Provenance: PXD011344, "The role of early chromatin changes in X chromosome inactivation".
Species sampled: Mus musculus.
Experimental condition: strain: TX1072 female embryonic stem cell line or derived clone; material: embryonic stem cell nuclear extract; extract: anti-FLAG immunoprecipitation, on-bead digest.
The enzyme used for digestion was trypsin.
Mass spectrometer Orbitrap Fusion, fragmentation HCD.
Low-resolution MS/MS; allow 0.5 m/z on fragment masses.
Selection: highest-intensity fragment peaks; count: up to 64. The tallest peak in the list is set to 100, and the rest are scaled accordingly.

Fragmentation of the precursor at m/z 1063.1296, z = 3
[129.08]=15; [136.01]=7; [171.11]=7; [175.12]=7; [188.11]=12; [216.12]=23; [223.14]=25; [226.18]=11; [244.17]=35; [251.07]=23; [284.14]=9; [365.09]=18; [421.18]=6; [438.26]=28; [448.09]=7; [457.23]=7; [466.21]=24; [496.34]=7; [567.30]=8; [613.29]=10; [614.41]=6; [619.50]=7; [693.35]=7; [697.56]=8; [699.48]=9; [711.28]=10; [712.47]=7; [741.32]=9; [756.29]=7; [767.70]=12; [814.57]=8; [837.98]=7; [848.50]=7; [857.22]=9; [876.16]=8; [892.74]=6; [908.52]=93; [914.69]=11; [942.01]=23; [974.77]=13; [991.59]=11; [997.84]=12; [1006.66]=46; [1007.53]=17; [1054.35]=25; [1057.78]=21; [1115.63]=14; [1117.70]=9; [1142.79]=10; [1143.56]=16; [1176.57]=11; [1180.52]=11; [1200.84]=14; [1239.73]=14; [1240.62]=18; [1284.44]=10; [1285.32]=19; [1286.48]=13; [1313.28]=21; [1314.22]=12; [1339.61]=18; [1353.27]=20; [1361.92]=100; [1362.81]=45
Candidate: SYNTPGPADSWPTSDEEDYNFDNKNVPK
Posterior probability: 99%
Modifications: none
Molecular formula: C139H195N35O52
Intensity explained: 40%
Bond coverage: 11 of 27
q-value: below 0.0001
Species: Mus musculus
Neutral mass: 3186.367 Da
Peak labels:
129.08: y(1)-H2O
136.01: immonium Y
223.14: a(2)
226.18: y(2)-H2O
244.17: y(2)
251.07: b(2)
365.09: b(3)
448.09: b(4)-H2O
457.23: y(4)
466.21: b(4)
567.30: y(5)-H2O
699.48: y(6)
942.01: y(25)^3
1006.66: y(17)^2
1142.79: y(19)^2
1176.57: b(11)
1200.84: y(20)^2
1284.44: y(22)^2
1313.28: y(23)^2
1361.92: y(24)^2